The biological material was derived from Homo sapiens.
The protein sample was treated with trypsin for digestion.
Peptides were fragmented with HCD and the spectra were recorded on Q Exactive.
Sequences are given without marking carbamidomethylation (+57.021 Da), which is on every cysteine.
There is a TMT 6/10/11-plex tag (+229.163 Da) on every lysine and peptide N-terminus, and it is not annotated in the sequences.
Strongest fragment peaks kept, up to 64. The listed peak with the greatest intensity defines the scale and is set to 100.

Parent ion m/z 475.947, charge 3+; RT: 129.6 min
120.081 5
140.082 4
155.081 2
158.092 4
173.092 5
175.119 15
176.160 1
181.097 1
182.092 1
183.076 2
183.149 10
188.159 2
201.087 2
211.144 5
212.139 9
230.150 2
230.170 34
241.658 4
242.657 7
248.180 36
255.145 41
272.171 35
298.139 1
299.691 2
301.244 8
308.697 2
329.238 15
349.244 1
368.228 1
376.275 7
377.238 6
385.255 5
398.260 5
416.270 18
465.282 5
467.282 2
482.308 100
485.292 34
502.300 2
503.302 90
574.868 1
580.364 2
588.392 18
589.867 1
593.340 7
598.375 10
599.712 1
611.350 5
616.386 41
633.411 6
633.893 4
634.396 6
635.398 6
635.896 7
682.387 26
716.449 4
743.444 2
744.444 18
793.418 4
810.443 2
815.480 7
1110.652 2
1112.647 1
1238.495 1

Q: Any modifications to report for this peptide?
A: No modification to report.

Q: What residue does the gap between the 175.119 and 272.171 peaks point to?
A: Taking the difference yields 97.052, in agreement with proline (P), residue mass 97.053.

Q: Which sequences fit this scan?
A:
#1 VSSLQAEPLPR (99%)

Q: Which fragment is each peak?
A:
482.308: y4
503.302: b3
616.386: b4
255.145: y2-NH3
272.171: y2
485.292: b3-H2O
230.170: whole tag
682.387: y6
588.392: a4
744.444: b5
416.270: b2
329.238: b1
175.119: y1
183.149: internal PL-CO
598.375: b4-H2O
301.244: a1
593.340: y5-H2O
815.480: b6
465.282: y4-NH3
611.350: y5
385.255: y3
398.260: b2-H2O
211.144: internal PL
173.092: internal AE-CO
716.449: a5
241.658: y4++
793.418: y7-NH3
158.092: y1-NH3
810.443: y7
201.087: internal AE
183.076: internal AE-H2O
368.228: y3-NH3
298.139: internal AEP

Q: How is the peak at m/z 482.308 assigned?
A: The peak at m/z 482.308 is assigned to y4, which represents the last 4 residues (PLPR), charge 1+.

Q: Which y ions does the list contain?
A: y1, y2, y3, y4, y5, y6 and y7.

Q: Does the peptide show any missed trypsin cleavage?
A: No missed cleavages.